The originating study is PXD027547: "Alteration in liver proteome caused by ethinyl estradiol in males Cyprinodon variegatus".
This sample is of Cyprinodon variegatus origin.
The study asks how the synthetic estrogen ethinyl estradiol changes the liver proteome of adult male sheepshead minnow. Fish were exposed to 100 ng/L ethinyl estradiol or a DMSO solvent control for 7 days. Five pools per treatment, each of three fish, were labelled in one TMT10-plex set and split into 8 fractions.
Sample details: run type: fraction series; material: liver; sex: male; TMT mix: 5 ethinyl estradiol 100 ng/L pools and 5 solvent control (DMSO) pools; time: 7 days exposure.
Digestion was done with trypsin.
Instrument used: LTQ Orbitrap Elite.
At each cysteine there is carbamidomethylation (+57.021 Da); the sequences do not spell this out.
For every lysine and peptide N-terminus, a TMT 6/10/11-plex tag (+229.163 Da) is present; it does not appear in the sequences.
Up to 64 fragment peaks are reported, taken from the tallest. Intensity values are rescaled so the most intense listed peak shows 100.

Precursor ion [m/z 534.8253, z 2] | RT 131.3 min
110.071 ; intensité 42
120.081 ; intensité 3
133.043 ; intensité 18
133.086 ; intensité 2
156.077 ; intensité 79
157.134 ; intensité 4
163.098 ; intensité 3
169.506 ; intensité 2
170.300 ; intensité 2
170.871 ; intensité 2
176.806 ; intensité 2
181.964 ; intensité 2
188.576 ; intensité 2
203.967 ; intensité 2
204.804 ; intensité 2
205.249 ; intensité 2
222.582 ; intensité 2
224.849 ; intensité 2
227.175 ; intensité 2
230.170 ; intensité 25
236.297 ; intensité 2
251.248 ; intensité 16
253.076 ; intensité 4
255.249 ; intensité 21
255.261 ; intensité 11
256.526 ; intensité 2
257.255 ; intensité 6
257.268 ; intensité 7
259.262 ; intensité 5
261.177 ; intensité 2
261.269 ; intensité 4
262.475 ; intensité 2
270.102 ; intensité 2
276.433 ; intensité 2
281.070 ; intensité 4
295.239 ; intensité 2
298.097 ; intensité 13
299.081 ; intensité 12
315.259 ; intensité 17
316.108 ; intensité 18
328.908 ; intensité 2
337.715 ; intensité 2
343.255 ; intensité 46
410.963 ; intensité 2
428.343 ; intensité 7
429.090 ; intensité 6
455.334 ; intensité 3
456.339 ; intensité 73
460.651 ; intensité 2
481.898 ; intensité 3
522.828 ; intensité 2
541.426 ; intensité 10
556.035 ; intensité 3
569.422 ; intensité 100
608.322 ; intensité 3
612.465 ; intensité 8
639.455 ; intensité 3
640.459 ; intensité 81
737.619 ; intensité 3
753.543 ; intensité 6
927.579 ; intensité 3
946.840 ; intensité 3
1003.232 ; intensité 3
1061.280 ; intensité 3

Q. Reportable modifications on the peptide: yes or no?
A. No, none to report.

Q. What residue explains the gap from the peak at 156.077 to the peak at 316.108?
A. With a residue mass of 160.031, cysteine (C) with carbamidomethylation matches the gap of 160.031.

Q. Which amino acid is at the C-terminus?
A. Histidine, symbol H.

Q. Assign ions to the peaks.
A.
156.08	y(1)
316.11	y(2)
343.26	b(1)
456.34	b(2)
569.42	b(3)
640.46	b(4)
753.54	b(5)
298.10	y(2)-H2O
315.26	a(1)
428.34	a(2)
541.43	a(3)
612.47	a(4)
227.18	int LL
110.07	imm. H
133.04	imm. C(cam)
230.17	tag ion

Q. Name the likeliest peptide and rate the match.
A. LLLAICH (fairly confident, 95%)

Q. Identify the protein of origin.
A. Annexin (A0A3Q2CQ09), residues 310 to 316 (other genes whose proteins hold it: 1).